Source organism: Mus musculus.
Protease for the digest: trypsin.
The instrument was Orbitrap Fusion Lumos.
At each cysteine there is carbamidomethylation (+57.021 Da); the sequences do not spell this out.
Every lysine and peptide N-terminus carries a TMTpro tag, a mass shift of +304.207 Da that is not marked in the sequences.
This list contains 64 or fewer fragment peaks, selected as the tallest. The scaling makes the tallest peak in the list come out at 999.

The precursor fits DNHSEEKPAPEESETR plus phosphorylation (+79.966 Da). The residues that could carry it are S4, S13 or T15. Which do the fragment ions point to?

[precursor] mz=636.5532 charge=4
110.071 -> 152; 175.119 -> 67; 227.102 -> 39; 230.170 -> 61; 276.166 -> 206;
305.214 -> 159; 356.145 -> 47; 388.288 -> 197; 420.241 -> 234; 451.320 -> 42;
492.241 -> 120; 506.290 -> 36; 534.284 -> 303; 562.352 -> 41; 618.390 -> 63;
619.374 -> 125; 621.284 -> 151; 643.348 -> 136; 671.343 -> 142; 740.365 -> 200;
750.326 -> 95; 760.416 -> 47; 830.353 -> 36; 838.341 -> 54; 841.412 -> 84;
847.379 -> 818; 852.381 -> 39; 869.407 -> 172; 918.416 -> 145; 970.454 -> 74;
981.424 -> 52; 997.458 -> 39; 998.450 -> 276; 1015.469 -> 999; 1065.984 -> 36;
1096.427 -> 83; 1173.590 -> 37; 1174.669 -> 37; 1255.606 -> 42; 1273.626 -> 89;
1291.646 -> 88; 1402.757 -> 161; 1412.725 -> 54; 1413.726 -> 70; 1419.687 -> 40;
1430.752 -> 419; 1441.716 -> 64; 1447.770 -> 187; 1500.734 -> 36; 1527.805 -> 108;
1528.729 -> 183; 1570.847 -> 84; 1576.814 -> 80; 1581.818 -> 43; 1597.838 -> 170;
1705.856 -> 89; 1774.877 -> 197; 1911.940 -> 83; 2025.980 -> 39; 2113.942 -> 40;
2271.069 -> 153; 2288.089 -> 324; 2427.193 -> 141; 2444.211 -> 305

S4, not S13, is consistent with y7 at 847.379, y9 at 1015.469 and y10 at 1447.770. Localization to S4 is in line with y2 at 276.166, y7 at 847.379 and y9 at 1015.469; localization to T15 is not. The site is S4: DNHS[Phospho]EEKPAPEESETR.

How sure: almost certain
Assignments:
ion	m/z
y9	1015.469
y7	847.379
b7-H3PO4	1430.752
b2	534.284
b6-H3PO4	998.450
b1	420.241
y2	276.166
b4-H3PO4	740.365
y13-H3PO4	1774.877
y10	1447.770
b7	1528.729
b5-H3PO4	869.407
whole tag	305.214
immonium H	110.071
y5	621.284
y8	918.416
b3	671.343
a3	643.348
y4	492.241
b8-H3PO4	1527.805
y6	750.326
y12	1705.856
b6	1096.427
y14-H3PO4	1911.940
y11	1576.814
y1	175.119
b4	838.341
int. PEE	356.145
int. EK	562.352
y9-H2O	997.458
int. PE	227.102
y15-H3PO4	2025.980
y7-NH3	830.353
a2	506.290
a7	1500.734